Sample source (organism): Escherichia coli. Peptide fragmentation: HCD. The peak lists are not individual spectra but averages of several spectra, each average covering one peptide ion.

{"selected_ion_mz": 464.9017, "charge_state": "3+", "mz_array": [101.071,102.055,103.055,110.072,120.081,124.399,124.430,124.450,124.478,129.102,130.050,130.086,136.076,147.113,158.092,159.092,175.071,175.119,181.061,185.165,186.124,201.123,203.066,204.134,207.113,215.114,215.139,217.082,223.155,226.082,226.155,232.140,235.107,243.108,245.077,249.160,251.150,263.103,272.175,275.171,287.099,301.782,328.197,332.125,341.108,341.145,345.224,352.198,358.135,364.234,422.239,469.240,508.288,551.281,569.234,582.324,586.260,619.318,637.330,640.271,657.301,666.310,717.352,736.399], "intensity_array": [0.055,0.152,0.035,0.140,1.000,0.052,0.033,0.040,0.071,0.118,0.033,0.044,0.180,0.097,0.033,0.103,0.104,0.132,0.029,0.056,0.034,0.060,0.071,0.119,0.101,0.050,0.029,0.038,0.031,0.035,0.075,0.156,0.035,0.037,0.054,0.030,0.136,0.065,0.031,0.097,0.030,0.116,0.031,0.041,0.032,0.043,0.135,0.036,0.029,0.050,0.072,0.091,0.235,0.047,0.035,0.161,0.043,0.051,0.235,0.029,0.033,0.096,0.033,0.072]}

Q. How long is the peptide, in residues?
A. A total of 12 residues.

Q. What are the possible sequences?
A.
* WLDNGAVEYLGR	99%

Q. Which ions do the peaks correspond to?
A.
y1 175.119
y2 232.140
y3 345.224
y4 508.288
y5 637.330
y6 736.399
b5 586.260
b6 657.301
y1-NH3 158.092
y2-NH3 215.114
y3-NH3 328.197
y5-H2O 619.318
b5-NH3 569.234
b6-NH3 640.271
a2 272.175
NGA internal 243.108
DNG internal 287.099
DNGA internal 358.135
immonium E 102.055
immonium Y 136.076
immonium W 159.092

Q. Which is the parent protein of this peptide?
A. Enterobactin synthase component F (entF, P11454), residues 844 to 855.

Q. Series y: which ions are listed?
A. y1, y2, y3, y4, y5 and y6.

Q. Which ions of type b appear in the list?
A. b5 and b6.